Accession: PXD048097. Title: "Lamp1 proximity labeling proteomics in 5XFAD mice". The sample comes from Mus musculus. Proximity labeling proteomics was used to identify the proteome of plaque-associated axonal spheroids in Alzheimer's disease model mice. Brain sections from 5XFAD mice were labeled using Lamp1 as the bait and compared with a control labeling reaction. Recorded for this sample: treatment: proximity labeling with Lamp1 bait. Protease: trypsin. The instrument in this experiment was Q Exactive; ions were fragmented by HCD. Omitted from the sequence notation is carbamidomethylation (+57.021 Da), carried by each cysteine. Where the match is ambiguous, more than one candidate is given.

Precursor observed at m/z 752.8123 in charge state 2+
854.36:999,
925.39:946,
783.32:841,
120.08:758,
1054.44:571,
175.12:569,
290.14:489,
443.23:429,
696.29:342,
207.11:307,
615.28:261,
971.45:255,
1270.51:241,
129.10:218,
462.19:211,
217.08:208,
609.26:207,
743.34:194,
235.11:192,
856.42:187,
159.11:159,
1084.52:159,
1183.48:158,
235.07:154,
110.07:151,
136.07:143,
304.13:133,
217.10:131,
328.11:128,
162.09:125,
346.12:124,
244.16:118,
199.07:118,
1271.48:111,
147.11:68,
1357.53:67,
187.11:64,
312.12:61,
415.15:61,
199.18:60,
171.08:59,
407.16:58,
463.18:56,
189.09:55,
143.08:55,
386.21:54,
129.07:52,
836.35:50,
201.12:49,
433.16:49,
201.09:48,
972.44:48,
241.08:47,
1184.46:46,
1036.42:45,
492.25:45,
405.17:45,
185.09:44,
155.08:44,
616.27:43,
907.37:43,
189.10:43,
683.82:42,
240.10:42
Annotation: 120.08 (imm F); 143.08 (internal-AA); 175.12 (y1+); 189.09 (internal-SQ(+0.98)-CO); 199.07 (internal-SQ(+0.98)-H2O); 201.09 (internal-EA); 207.11 (a2+); 217.08 (internal-SQ(+0.98)); 217.10 (b2-H2O+); 235.11 (b2+); 290.14 (y2+); 304.13 (b3-H2O+); 328.11 (internal-SQ(+0.98)E-H2O); 346.12 (internal-SQ(+0.98)E); 405.17 (y3+); 433.16 (b4-H2O+); 462.19 (y4+); 609.26 (y5+); 696.29 (y6+); 783.32 (y7+); 836.35 (y8-H2O+); 854.36 (y8+); 925.39 (y9+); 1036.42 (y10-H2O+); 1054.44 (y10+); 1183.48 (y11+); 1270.51 (y12+); 1357.53 (y13+)
Top candidate: FSSQ(+0.98)EAASSFGDDR, very strong, 99%
Theoretical neutral mass: 1503.6114 Da; Source protein: Propionyl-CoA carboxylase alpha chain, mitochondrial (Pcca, Q91ZA3); Measured neutral mass: 1503.610 Da